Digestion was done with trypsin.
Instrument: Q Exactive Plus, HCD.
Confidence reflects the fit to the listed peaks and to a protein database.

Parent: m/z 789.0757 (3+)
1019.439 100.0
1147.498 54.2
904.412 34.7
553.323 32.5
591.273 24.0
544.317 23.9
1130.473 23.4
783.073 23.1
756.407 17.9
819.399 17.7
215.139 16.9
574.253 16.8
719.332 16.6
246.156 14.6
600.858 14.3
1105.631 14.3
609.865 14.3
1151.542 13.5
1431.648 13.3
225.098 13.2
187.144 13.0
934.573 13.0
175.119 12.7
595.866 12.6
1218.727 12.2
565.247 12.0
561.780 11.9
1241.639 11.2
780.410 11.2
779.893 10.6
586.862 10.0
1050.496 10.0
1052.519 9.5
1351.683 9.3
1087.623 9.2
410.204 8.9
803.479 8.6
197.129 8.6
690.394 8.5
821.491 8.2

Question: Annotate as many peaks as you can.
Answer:
175.119 → y1 +R
246.156 → y2 +A
591.273 → y5 +SEE
719.332 → y6 +Q
904.412 → y8 +GQ
1019.439 → y9 +N(deam)
1147.498 → y10 +Q
574.253 → y10²⁺
1431.648 → y13 +GNI
821.491 → b7
934.573 → b8 +L
1105.631 → b10 +GN
553.323 → b10²⁺
1218.727 → b11 +I
609.865 → b11²⁺
1130.473 → y10-NH3
565.247 → y10-H2O²⁺
690.394 → b6-H2O
803.479 → b7-H2O
1087.623 → b10-H2O
544.317 → b10-H2O²⁺
600.858 → b11-H2O²⁺
215.139 → a2
783.073 → p-H2O³⁺

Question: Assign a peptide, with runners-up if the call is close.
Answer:
- ELKVTHLLGNIQN(deam)GQQSEEAR	0.98